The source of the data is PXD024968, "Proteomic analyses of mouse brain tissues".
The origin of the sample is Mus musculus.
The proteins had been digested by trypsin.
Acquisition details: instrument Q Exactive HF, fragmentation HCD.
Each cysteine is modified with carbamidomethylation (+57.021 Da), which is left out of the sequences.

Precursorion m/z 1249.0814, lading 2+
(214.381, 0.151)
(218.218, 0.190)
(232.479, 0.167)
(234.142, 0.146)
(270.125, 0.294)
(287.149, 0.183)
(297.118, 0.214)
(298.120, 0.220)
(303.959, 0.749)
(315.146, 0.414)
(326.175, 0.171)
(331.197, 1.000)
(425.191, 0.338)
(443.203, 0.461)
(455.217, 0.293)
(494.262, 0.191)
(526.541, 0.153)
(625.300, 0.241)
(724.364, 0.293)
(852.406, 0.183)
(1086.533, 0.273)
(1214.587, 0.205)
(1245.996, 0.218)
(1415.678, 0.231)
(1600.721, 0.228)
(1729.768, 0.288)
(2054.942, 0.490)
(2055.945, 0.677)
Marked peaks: y2 +SK = 234.142, y3 +P = 331.197, y4 +Y = 494.262, y5 +M = 625.300, y6 +V = 724.364, y10 = 1086.533, y11 +Q = 1214.587, y14 +WAE = 1600.721, y15 +E = 1729.768, y18 +PDI = 2054.942, b2 +QW = 315.146, b3 +Q = 443.203, b2-NH3 = 298.120, b3-H2O = 425.191, a2 = 287.149, int. PDIE = 455.217, y18 iso1 = 2055.945
Likeliest peptide: QWQPDIEWAEQFSGAVMYPSK (prob. 99%)
Monoisotopic mass: 2496.1420 Da
Precursor mass error: +2.5 ppm
Matched intensity: 69%
Taxon: Mus musculus
Neutral mass: 2496.148 Da
Residues whose order the peaks leave open: Q1-W2, P4-I6, W8-E10, F12-A15, S20-K21